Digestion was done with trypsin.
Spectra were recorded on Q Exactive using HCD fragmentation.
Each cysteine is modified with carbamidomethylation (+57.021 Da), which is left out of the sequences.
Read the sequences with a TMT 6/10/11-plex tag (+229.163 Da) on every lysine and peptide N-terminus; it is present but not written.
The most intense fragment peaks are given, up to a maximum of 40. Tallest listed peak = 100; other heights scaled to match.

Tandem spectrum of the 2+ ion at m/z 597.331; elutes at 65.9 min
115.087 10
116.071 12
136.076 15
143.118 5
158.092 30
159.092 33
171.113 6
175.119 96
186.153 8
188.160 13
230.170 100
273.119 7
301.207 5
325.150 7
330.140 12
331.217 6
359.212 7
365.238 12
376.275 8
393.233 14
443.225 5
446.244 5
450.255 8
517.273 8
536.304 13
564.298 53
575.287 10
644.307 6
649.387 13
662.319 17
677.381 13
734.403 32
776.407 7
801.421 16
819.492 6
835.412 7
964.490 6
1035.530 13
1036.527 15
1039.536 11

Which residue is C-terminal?
That is arginine (R).

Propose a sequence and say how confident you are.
{"YGNLGLGDR": "90%"}

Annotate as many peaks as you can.
- 175.12: y1
- 517.27: y5
- 801.42: y8
- 393.23: b1
- 450.26: b2
- 564.30: b3
- 677.38: b4
- 734.40: b5
- 158.09: y1-NH3
- 273.12: y2-NH3
- 330.14: y3-NH3
- 443.23: y4-NH3
- 365.24: a1
- 536.30: a3
- 649.39: a4
- 143.12: int(LG-CO)
- 171.11: int(LG)
- 136.08: imm(Y)
- 230.17: intact tag

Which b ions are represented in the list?
b1, b2, b3, b4 and b5.

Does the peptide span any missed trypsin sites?
No site was missed.

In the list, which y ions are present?
y1, y5 and y8.

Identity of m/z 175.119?
You are looking at y1 at m/z 175.119, which corresponds to the last residue (R), charge 1+.